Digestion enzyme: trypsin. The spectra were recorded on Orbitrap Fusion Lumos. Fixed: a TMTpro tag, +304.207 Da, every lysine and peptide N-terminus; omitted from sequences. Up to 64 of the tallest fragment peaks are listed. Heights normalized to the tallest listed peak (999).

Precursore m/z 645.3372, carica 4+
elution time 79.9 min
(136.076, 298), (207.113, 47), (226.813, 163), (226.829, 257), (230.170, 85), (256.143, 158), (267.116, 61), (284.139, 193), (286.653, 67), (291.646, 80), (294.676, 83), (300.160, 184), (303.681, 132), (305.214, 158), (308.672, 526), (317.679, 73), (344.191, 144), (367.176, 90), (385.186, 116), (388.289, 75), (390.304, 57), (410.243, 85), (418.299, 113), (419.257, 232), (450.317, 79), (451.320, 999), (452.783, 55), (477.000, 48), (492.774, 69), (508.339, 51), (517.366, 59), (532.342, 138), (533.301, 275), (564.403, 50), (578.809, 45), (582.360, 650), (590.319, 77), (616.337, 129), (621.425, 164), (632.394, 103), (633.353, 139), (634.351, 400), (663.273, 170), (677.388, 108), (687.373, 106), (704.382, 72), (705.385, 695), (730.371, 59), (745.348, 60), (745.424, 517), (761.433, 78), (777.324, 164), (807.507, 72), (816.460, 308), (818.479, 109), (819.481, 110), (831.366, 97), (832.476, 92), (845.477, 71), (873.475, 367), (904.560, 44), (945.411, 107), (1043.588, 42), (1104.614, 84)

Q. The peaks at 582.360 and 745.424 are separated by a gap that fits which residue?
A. The difference is 163.064, which corresponds to tyrosine (Y), residue mass 163.063.

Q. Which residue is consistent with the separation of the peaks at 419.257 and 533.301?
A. Gap of 114.044 observed, consistent with residue mass 114.043 for asparagine (N).

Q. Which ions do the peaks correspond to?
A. 451.320: y1, 582.360: y2, 745.424: y3, 816.460: y4, 1043.588: y6, 419.257: b1, 533.301: b2, 634.351: b3, 705.385: b4, 873.475: b6, 616.337: b3-H2O, 687.373: b4-H2O, 677.388: a4, 845.477: a6, 256.143: internal PW-CO, 284.139: internal PW, 367.176: internal PWT-H2O, 385.186: internal PWT, 663.273: internal PWTYD, 777.324: internal PWTYDN, 136.076: imm Y, 305.214: intact tag

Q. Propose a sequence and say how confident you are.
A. NNTAPAPWTYDNIAYMK (confident)

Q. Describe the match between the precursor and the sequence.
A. Since the calculated m/z is 645.3368, the error works out to +0.5 ppm.

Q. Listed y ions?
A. y1, y2, y3, y4 and y6.